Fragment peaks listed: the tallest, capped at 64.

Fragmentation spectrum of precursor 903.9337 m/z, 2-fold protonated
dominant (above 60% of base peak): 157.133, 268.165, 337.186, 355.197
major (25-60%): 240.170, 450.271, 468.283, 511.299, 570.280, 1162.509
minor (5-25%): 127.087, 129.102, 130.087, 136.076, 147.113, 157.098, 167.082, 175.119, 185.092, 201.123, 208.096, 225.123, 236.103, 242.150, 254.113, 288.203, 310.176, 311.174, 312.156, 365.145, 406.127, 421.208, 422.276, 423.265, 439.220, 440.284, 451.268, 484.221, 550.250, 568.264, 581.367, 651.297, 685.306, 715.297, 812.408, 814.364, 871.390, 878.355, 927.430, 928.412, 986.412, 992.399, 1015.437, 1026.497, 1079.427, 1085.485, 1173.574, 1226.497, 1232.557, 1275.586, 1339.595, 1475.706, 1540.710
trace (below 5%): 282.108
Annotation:
m/z 147.113: y1 +K
m/z 310.176: y2 +Y
m/z 439.220: y3 +E
m/z 568.264: y4 +E
m/z 715.297: y5 +M(+15.99)
m/z 878.355: y6 +Y
m/z 992.399: y7 +N
m/z 1079.427: y8 +S
m/z 1226.497: y9 +F
m/z 1339.595: y10 +L
m/z 268.165: b2 +(+26.02)-LQ
m/z 355.197: b3 +S
m/z 468.283: b4 +I
m/z 581.367: b5 +L
m/z 129.102: y1-18
m/z 130.087: y1-17
m/z 421.208: y3-18
m/z 550.250: y4-18
m/z 651.297: y5-64
m/z 814.364: y6-64
m/z 1015.437: y8-64
m/z 1162.509: y9-64
m/z 1275.586: y10-64
m/z 1475.706: y12-64
m/z 337.186: b3-18
m/z 450.271: b4-18
m/z 240.170: a2
m/z 440.284: a4
m/z 201.123: internal SI
m/z 365.145: internal SNY
m/z 406.127: internal M(+15.99)EE
m/z 136.076: imm. Y
Sequences that fit:
- (+26.02)-LQSILFSNYM(+15.99)EEYK, 90%
Modified residues: an acetaldehyde adduct on the N-terminus and oxidation on M10
Share of listed intensity explained: 64%
Cleavages seen: 12 of 13
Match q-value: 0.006
Protein match: Histone-lysine N-methyltransferase, H3 lysine-79 specific (DOT1, Q04089)
Protein positions: 239-252
Species: Saccharomyces cerevisiae
Observed mass: 1805.853 Da
Order taken from the database: L1-Q2

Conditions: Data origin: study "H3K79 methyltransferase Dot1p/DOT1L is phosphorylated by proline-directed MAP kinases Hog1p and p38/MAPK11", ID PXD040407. The sample was sourced from Saccharomyces cerevisiae. Digestion: trypsin. Data acquired on Q Exactive HF.